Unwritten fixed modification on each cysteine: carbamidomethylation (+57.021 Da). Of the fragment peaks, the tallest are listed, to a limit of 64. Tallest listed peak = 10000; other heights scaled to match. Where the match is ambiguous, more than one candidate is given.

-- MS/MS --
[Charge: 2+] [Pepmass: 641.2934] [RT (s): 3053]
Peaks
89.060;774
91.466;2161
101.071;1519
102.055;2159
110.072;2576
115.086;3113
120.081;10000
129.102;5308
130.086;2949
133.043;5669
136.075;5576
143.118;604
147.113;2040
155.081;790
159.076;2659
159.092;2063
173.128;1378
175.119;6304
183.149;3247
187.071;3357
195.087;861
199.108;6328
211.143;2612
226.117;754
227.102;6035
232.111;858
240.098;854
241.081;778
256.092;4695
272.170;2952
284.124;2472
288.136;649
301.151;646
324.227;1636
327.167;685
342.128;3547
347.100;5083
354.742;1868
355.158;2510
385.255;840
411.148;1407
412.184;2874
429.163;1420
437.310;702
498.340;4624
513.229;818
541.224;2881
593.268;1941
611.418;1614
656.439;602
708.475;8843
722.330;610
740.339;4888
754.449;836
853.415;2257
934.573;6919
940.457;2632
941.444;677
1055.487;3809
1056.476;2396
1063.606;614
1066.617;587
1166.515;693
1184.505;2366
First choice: PEDSIFTMADR
Certainty: 99%
Chemical formula: C54H84N14O20S; Theoretical neutral mass: 1280.5707 Da; Precursor error: +1.2 ppm; Matched intensity: 34%; Bonds covered: 7 of 10; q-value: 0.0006; From protein: Protein AMBP (AMBP, P02760); Specificity: one end was not made by the enzyme; Order not shown by the fragments: T7-D10
Assignments: y1 = 175.119 | y5 = 593.268 | y6 = 740.339 | y7 = 853.415 | y8 = 940.457 | y9 = 1055.487 | y10 = 1184.505 | b2 = 227.102 | b3 = 342.128 | b4 = 429.163 | y5-H2O 2+ = 288.136 | y6-H2O = 722.330 | y10-H2O = 1166.515 | b4-H2O = 411.148 | a2 = 199.108 | imm. E = 102.055 | imm. F = 120.081

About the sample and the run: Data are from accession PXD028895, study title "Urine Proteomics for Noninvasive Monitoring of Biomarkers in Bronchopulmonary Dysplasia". Sample species: Homo sapiens. Sample conditions: material: urine; time: within 72 hours of birth; extract: MStern Blotting tryptic digest. Proteins were digested with trypsin. MS2 spectra: HCD, acquired on Q Exactive.